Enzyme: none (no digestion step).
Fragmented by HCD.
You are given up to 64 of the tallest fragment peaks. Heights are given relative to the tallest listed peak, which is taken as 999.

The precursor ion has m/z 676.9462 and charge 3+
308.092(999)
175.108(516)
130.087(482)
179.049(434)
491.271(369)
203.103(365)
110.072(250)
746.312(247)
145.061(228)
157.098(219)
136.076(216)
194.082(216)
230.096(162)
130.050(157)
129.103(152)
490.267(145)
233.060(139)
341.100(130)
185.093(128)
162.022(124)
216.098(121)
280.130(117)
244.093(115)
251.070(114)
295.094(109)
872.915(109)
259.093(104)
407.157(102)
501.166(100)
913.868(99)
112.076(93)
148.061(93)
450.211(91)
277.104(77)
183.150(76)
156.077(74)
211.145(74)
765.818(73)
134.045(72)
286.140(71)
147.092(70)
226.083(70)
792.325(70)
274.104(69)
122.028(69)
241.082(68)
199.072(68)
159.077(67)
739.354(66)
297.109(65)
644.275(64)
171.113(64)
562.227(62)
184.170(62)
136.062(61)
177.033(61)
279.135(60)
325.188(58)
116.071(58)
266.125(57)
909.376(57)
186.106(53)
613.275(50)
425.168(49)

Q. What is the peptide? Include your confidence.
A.
1) TTNEYDGHTTYPSHQYD - 99%

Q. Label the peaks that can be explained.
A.
134.045,y1 +D
297.109,y2 +Y
425.168,y3 +Q
562.227,y4 +H
746.312,y6 +PS
909.376,y7 +Y
792.325,y13²⁺
913.868,y15²⁺ +NE
203.103,b2 +TT
407.157,y3-H2O
644.275,y11-H2O²⁺
185.093,b2-H2O
175.108,a2
450.211,int(PSHQ)
613.275,int(PSHQY)
110.072,imm. H
136.076,imm. Y